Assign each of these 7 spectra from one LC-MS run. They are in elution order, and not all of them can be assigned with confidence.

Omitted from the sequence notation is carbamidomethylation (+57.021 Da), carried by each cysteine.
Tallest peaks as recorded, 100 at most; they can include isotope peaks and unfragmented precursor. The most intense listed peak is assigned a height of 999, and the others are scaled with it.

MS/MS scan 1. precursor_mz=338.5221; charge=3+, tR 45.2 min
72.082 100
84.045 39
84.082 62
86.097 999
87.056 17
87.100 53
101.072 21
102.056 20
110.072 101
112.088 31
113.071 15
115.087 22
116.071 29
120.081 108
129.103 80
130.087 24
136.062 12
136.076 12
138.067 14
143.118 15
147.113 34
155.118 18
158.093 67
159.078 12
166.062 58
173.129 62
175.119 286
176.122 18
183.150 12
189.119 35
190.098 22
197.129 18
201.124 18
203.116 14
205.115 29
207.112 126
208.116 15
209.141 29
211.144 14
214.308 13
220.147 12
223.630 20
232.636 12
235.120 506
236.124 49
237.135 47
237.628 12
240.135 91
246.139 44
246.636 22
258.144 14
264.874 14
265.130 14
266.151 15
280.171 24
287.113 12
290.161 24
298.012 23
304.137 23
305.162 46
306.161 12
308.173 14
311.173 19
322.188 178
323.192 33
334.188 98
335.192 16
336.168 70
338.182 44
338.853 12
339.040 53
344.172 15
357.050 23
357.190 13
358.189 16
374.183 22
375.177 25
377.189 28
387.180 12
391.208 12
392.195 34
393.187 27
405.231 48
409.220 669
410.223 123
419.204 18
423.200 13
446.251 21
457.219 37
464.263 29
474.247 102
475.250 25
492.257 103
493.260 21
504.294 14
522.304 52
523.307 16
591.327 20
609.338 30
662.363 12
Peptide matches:
1. PHVASLSFR (confidence 99%)
Cleavages seen: 7 of 8
Neutral mass: 1012.544 Da
Fragment matches:
72.082  imm. V
86.097  imm. L/I
87.100  imm. L/I M+1
110.072  imm. H
112.088  imm. R-NH3
120.081  imm. F
158.093  y1-NH3
159.078  AS internal
173.129  SL-CO internal
175.119  y1
176.122  y1 M+1
201.124  SL internal
203.116  b4++
205.115  y3++
209.141  HV-CO internal
235.120  b2
236.124  b2 M+1
237.135  HV internal
237.628  b5-H2O++
240.135  VAS-H2O internal
246.636  b5++
258.144  VAS internal
305.162  y2-NH3
308.173  HVA internal
322.188  y2
323.192  y2 M+1
334.188  b3
335.192  b3 M+1
391.208  y3-H2O
392.195  y3-NH3
409.220  y3
410.223  y3 M+1
464.263  a5
474.247  b5-H2O
475.250  b5-H2O M+1
492.257  b5
493.260  b5 M+1
504.294  y4-H2O
522.304  y4
523.307  y4 M+1
591.327  y5-H2O
609.338  y5
662.363  y6-H2O

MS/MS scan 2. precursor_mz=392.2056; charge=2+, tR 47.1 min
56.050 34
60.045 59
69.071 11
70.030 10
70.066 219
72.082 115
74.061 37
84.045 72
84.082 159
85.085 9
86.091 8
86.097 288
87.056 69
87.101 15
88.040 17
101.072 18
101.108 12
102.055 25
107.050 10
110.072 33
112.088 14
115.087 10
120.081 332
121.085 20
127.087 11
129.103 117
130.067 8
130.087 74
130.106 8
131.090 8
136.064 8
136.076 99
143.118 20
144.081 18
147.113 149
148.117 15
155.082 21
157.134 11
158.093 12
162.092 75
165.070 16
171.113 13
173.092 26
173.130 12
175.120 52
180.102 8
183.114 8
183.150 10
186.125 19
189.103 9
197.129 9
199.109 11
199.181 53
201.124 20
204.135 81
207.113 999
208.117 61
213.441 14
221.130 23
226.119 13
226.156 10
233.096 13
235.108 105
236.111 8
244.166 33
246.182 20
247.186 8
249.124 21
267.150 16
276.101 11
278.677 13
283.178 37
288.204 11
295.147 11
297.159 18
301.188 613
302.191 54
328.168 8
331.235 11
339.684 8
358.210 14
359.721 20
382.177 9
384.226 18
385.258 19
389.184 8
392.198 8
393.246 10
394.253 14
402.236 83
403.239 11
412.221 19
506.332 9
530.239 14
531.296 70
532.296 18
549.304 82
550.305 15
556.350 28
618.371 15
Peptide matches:
1. SFFTPGK (confidence 99%)
Cleavages seen: 5 of 6
Protein's organism: Homo sapiens
Neutral mass: 782.397 Da
Fragment matches:
60.045  a1
70.066  imm. P
74.061  imm. T
84.082  imm. K-NH3
85.085  imm. K-NH3 M+1
101.108  imm. K
120.081  imm. F
121.085  imm. F M+1
127.087  PG-CO internal
129.103  y1-H2O
130.087  y1-NH3
130.106  y1-H2O M+1
131.090  y1-NH3 M+1
147.113  y1
148.117  y1 M+1
155.082  PG internal
171.113  TP-CO internal
186.125  y2-H2O
199.109  TP internal
204.135  y2
207.113  a2
208.117  a2 M+1
221.130  FT-CO internal
235.108  b2
236.111  b2 M+1
249.124  FT internal
267.150  FF-CO internal
283.178  y3-H2O
295.147  FF internal
301.188  y3
302.191  y3 M+1
339.684  y6-H2O++
382.177  b3
384.226  y4-H2O
402.236  y4
403.239  y4 M+1
531.296  y5-H2O
532.296  y5-H2O M+1
549.304  y5
550.305  y5 M+1

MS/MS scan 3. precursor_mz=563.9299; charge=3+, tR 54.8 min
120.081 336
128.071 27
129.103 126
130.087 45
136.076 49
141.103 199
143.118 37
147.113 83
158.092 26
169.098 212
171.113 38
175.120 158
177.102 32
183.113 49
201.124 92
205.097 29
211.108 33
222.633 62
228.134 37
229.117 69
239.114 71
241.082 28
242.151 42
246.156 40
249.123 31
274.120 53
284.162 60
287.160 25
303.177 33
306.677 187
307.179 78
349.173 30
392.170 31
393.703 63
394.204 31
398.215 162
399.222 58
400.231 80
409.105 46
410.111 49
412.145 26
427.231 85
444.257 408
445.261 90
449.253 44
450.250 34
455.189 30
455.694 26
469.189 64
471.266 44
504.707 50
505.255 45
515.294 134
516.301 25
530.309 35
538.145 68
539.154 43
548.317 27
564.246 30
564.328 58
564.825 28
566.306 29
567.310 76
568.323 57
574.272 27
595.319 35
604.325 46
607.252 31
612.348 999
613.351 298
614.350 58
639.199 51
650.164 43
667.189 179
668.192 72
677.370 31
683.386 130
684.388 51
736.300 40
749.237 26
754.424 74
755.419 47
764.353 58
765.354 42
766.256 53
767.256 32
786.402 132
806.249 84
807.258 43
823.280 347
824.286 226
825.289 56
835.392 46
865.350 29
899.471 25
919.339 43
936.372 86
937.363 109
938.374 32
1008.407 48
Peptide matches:
1. INQEEVGLAAPAPTAR, carrying an iron(III) ion in place of three protons (+52.911 Da) at an undetermined site (confidence 90%)
Protein's organism: Homo sapiens
Neutral mass: 1688.768 Da
Fragment matches:
141.103  AP-CO internal
143.118  GL-CO internal
158.092  y1-NH3
169.098  AP internal
171.113  GL internal
175.120  y1
201.124  EV-CO internal
211.108  b2-NH3
222.633  y4++
228.134  b2
229.117  EV internal
242.151  GLA internal
246.156  y2
306.677  y6++
307.179  y6++ M+1
399.222  EVGL internal
427.231  y4-NH3
444.257  y4
445.261  y4 M+1
515.294  y5
516.301  y5 M+1
538.145  b4
595.319  y6-NH3
612.348  y6
613.351  y6 M+1
614.350  y6 M+2
639.199  a5
650.164  b5-NH3
667.189  b5
668.192  b5 M+1
683.386  y7
684.388  y7 M+1
749.237  b6-NH3
754.424  y8
766.256  b6
767.256  b6 M+1
806.249  b7-NH3
807.258  b7-NH3 M+1
823.280  b7
824.286  b7 M+1
825.289  b7 M+2
919.339  b8-NH3
936.372  b8

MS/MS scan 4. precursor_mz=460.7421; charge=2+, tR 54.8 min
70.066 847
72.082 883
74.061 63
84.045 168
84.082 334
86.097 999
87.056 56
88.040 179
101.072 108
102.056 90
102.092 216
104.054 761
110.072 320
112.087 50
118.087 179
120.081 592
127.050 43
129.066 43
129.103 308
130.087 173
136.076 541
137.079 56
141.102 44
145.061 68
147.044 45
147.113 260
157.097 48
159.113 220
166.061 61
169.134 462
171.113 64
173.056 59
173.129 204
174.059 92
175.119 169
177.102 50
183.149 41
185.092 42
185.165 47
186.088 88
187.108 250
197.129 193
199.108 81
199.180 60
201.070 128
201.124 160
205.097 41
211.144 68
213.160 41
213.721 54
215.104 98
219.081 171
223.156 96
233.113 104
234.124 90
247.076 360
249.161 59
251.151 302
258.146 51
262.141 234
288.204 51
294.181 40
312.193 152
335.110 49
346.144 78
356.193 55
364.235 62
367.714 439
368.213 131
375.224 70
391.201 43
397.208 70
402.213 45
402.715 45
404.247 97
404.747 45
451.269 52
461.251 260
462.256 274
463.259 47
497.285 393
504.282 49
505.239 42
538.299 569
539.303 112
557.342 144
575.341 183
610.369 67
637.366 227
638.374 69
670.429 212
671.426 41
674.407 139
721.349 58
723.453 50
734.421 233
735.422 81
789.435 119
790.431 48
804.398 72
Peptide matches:
1. MDVISIDK (confidence 80%)
Neutral mass: 919.470 Da
Fragment matches:
72.082  imm. V
84.082  imm. K-NH3
86.097  imm. L/I
88.040  imm. D
104.054  imm. M
129.103  y1-H2O
130.087  y1-NH3
147.113  y1
219.081  a2
247.076  b2
262.141  y2
346.144  b3
375.224  y3
575.341  y5
674.407  y6
789.435  y7

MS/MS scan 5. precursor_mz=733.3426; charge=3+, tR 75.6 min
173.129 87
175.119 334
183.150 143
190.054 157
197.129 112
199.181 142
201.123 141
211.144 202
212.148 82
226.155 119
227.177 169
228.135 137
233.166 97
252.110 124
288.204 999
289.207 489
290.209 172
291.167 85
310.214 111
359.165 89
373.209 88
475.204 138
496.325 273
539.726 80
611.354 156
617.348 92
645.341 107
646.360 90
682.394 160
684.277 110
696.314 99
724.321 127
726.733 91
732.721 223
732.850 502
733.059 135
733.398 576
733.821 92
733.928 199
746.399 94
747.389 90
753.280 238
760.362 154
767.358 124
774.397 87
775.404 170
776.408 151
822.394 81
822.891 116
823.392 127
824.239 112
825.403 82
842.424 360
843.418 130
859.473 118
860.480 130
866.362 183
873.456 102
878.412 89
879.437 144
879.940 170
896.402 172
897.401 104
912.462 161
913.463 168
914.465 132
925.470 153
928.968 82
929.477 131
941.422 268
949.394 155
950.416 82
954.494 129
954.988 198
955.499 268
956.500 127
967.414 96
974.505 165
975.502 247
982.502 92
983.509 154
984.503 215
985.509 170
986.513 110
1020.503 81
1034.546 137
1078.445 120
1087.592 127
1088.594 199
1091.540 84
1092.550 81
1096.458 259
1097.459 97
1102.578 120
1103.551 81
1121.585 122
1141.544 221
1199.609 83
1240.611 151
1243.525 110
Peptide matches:
1. NHQEEDLTEFLCAN[+0.9840]HVLK (confidence 95%)
Cleavages seen: 10 of 17
Protein's organism: Homo sapiens
Neutral mass: 2197.006 Da
Fragment matches:
252.110  b2
475.204  b8-H2O++
496.325  y4
539.726  b9-H2O++
611.354  y5
682.394  y6
753.280  b6
825.403  y7-NH3
842.424  y7
866.362  b7
949.394  b8-H2O
955.499  y8
956.500  y8 M+1
967.414  b8
1078.445  b9-H2O
1096.458  b9
1097.459  b9 M+1
1102.578  y9
1243.525  b10

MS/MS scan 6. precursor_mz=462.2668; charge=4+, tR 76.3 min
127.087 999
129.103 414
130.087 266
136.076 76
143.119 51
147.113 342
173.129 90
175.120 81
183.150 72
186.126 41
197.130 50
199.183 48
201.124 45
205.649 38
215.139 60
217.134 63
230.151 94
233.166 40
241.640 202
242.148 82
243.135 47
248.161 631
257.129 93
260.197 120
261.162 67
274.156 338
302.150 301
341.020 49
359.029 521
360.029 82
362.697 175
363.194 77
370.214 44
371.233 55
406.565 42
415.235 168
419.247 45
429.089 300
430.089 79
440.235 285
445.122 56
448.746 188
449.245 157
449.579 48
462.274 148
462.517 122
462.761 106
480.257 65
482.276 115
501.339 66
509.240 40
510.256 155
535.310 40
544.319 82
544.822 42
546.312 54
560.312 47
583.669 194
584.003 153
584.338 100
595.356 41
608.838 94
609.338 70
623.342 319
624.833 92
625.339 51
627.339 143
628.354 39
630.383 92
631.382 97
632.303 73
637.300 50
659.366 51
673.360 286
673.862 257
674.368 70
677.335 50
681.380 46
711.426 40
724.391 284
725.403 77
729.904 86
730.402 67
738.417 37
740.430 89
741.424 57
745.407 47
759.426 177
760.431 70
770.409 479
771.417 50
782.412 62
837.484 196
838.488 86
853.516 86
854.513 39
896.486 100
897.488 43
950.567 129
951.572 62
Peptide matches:
1. PIRDIEIIHEELQLK (confidence 99%)
Cleavages seen: 12 of 14
Protein's organism: Homo sapiens
Neutral mass: 1845.038 Da
Fragment matches:
129.103  y1-H2O
130.087  y1-NH3
147.113  y1
175.120  b3-H2O++
183.150  a2
241.640  b4++
260.197  y2
371.233  y3-NH3
419.247  b7++
440.235  y7-NH3++
448.746  y7++
449.245  y7++ M+1
482.276  b4
501.339  y4
509.240  IHEE internal
535.310  b9-H2O++
544.319  b9++
544.822  b9++ M+1
583.669  y14+++
584.003  y14+++ M+1
584.338  y14+++ M+2
595.356  b5
608.838  b10++
609.338  b10++ M+1
630.383  y5
673.360  b11++
673.862  b11++ M+1
674.368  b11++ M+2
724.391  b6
729.904  b12++
730.402  b12++ M+1
759.426  y6
760.431  y6 M+1
837.484  b7
838.488  b7 M+1
896.486  y7
897.488  y7 M+1
950.567  b8
951.572  b8 M+1

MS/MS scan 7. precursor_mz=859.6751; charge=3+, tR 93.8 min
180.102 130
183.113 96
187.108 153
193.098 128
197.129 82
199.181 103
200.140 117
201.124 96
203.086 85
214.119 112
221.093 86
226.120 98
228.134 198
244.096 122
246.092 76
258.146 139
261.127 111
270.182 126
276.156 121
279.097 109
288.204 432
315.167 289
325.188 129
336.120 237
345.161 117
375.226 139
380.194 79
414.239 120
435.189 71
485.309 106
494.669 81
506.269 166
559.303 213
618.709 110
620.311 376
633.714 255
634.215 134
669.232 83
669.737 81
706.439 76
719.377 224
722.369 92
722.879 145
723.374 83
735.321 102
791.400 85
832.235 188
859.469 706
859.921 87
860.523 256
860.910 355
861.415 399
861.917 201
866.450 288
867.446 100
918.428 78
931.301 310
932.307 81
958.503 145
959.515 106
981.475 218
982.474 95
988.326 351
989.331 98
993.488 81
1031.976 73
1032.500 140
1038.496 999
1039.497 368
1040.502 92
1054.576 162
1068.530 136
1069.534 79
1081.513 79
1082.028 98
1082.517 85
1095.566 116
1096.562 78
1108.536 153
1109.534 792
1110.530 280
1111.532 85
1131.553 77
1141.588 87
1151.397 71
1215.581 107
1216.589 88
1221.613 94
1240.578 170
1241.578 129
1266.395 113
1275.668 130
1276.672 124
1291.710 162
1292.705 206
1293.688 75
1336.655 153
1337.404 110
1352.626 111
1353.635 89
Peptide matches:
1. IM[+15.9949]QSSSEVGYDAMAGDFVNMVEK + an iron(III) ion in place of three protons (+52.911 Da) (site open) (confidence 90%)
Protein's organism: Homo sapiens
Neutral mass: 2576.003 Da
Fragment matches:
197.129  b2-CH4SO
244.096  AGD internal
258.146  y2-H2O
261.127  b2
276.156  y2
325.188  b3-CH4SO
336.120  GYD internal
345.161  VNM internal
375.226  y3
435.189  VGYD internal
506.269  y4
620.311  y5
719.377  y6
832.235  b7
866.450  y7
931.301  b8
932.307  b8 M+1
981.475  y8
982.474  y8 M+1
988.326  b9
989.331  b9 M+1
1038.496  y9
1039.497  y9 M+1
1040.502  y9 M+2
1109.534  y10
1110.530  y10 M+1
1111.532  y10 M+2
1151.397  b10
1240.578  y11
1241.578  y11 M+1

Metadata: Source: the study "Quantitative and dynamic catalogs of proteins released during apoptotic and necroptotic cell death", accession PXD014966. Origin (species): Homo sapiens. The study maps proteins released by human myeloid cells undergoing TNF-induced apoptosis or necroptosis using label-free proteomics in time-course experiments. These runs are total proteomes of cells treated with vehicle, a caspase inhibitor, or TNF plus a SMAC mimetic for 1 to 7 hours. Urea denaturation and sonication, DTT reduction, iodoacetamide alkylation, LysC/trypsin overnight digestion, C18 StageTip cleanup; label-free LC-MS/MS on Orbitrap instruments. Experimental condition: time: 7 h; method: label-free. Proteolysis: trypsin. The fragments were produced by HCD.